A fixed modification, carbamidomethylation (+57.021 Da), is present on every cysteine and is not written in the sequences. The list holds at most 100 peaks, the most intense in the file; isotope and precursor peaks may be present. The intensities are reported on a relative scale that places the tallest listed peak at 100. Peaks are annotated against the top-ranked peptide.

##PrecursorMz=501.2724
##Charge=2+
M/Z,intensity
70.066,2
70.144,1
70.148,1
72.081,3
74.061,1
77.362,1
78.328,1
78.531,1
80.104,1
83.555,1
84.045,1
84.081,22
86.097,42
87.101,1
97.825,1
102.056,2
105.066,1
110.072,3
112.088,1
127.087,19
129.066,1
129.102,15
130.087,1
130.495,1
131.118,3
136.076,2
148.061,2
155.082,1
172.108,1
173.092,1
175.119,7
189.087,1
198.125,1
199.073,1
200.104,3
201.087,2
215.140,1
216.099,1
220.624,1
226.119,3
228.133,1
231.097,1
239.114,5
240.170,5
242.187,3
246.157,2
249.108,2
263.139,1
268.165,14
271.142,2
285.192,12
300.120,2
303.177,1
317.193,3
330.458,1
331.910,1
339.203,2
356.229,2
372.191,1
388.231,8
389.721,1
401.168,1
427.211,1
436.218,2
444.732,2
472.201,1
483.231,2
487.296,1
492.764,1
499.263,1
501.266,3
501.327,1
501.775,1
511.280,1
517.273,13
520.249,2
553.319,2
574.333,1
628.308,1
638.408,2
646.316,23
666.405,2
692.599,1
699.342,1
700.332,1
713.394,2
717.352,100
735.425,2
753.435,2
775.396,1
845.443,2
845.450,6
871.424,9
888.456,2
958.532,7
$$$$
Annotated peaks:
84.05,imm. E-H2O
86.10,imm. L/I
87.10,imm. L/I isotope
102.06,imm. E
112.09,imm. R-NH3
173.09,internal AE-CO
175.12,y1
201.09,internal AE
246.16,y2
268.17,b2-NH3
285.19,b2
317.19,y3
339.20,b3-NH3
356.23,b3
372.19,internal K[Carbamyl]AE
388.23,y4
401.17,internal AEEA
436.22,y8-NH3++
444.73,y8++
492.76,parent-NH3++
499.26,y5-H2O
517.27,y5
628.31,y6-H2O
646.32,y6
699.34,y7-H2O
700.33,y7-NH3
717.35,y7
871.42,y8-NH3
888.46,y8
Sequences that fit:
1. LK[Carbamyl]AEEAAAR (confidence 0.90)
Mods: carbamylation on K2 | Calculated mass: 1000.5302 Da | Matched intensity: 62% | Bond coverage: 8 of 8 | Precursor neutral mass: 1000.530 Da

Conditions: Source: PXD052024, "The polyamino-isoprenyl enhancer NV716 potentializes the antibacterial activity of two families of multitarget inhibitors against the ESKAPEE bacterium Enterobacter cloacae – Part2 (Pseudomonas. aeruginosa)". Species of origin: Pseudomonas aeruginosa BWHPSA046. The sample: strain: PAO1; material: total cell lysate; extract: streptavidin enrichment of desthiobiotin-clicked proteins. Proteolysis was carried out with trypsin. Spectra were acquired on Q Exactive Plus. Multiply charged fragments may be listed at their singly charged m/z, since the data were charge-deconvoluted.